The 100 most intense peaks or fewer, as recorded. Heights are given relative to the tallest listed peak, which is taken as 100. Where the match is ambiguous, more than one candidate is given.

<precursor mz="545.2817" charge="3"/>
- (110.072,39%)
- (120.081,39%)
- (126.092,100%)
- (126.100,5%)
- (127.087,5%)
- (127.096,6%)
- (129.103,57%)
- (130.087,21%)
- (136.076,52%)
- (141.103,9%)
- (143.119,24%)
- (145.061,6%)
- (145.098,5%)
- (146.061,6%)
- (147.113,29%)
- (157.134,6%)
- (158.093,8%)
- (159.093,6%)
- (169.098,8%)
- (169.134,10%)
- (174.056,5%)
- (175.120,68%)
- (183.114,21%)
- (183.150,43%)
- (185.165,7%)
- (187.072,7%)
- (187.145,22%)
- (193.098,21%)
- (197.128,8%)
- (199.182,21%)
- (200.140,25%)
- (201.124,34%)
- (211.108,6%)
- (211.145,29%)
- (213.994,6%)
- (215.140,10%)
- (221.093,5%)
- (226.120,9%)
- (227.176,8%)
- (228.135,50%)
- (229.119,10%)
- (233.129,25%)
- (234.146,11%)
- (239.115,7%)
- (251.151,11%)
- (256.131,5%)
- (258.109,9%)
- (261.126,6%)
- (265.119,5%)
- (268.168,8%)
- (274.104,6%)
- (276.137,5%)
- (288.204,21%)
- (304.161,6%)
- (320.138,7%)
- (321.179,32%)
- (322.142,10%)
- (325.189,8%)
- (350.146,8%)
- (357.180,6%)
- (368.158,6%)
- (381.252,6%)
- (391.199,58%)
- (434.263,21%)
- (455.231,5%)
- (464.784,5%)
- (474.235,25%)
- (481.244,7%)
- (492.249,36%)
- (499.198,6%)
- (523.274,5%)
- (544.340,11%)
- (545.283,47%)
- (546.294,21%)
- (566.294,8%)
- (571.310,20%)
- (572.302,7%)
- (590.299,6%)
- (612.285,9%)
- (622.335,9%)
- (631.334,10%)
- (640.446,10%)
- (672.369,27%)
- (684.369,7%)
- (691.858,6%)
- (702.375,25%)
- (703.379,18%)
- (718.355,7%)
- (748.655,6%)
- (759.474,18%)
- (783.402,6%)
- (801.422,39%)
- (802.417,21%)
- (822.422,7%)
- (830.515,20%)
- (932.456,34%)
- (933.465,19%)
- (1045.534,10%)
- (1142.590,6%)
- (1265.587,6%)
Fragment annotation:
- 391.199: b(3)
- 129.103: y(1)-H2O
- 136.076: Imm-Y
- 228.135: b(2)
- 545.283: p³⁺
- 801.422: y(7)
- 110.072: Imm-H
- 492.249: b(4)
- 932.456: y(8)
- 321.179: y(3)
- 147.113: y(1)
- 672.369: y(6)
- 474.235: b(4)-H2O
- 200.140: a(2)
- 143.119: a(1)
- 130.087: y(1)-NH3
- 434.263: y(4)
- 933.465: y(8)+i
- 234.146: y(2)
- 1045.534: y(9)
- 322.142: internal GYT
- 350.146: internal ETH-H2O
- 481.244: internal ETHL
- 684.369: b(6)-H2O
- 211.108: b(2)-NH3
- 1142.590: y(10)
- 499.198: internal METH
- 783.402: y(7)-H2O
- 368.158: internal ETH
- 523.274: y(9)²⁺
Assignment: (ac)-KGYTPLMETHLSSK
Estimated probability: 99%
Molecular formula: C72H116N18O23S; Calculated monoisotopic mass: 1632.8181 Da; Precursor error: +3.1 ppm; Intensity explained: 43%; Backbone bonds with an ion: 11 of 13; From protein: L-dopachrome tautomerase (DCT, P40126); Protein's organism: Homo sapiens; Precursor neutral mass: 1632.823 Da

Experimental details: Sample organism: Homo sapiens. The proteins underwent trypsin digestion. Peptides were fragmented with HCD.